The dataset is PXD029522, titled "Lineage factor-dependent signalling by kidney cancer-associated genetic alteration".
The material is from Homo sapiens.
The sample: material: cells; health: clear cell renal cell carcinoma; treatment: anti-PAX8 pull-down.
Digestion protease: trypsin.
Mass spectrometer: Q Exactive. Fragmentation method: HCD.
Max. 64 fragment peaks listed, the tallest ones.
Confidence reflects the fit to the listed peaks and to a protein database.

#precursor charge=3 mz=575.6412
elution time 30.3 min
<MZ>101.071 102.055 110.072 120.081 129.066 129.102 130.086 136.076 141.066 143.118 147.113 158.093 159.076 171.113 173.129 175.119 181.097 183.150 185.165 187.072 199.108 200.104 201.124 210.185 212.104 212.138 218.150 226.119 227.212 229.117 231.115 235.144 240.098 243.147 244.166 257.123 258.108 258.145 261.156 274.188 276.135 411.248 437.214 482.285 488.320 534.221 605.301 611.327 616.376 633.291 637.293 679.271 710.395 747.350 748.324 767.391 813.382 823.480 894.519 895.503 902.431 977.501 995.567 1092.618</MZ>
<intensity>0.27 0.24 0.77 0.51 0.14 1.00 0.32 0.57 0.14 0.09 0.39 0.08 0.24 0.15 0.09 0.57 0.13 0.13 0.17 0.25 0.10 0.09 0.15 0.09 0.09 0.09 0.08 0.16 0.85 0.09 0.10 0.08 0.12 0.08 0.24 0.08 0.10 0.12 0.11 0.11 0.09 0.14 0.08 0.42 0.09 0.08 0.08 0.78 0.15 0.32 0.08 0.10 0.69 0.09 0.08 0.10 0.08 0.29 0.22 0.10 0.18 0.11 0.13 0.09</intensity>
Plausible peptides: {"M[Oxidation]KEEVPTALVEAHVR": "very high, 99%"}
Mods: oxidation on M1
Formula: C74H125N21O24S
Theoretical neutral mass: 1723.8927 Da
Error: +5.2 ppm
Explained intensity: 41%
Cleavages seen: 12 of 14
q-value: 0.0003
Source protein: SWI/SNF complex subunit SMARCC2 (SMARCC2, Q8TAQ2)
Observed mass: 1723.902 Da
Interpreted peaks: 102.055 -> Imm-E, 110.072 -> Imm-H, 158.093 -> y1-NH3, 175.119 -> y1, 212.138 -> b2-CH4SO, 274.188 -> y2, 276.135 -> b2, 411.248 -> y3, 437.214 -> internal VEAH, 482.285 -> y4, 534.221 -> b4, 605.301 -> a5, 611.327 -> y5, 633.291 -> b5, 710.395 -> y6, 767.391 -> b14-NH3++, 813.382 -> b7-H2O, 823.480 -> y7, 894.519 -> y8, 902.431 -> b8, 995.567 -> y9, 1092.618 -> y10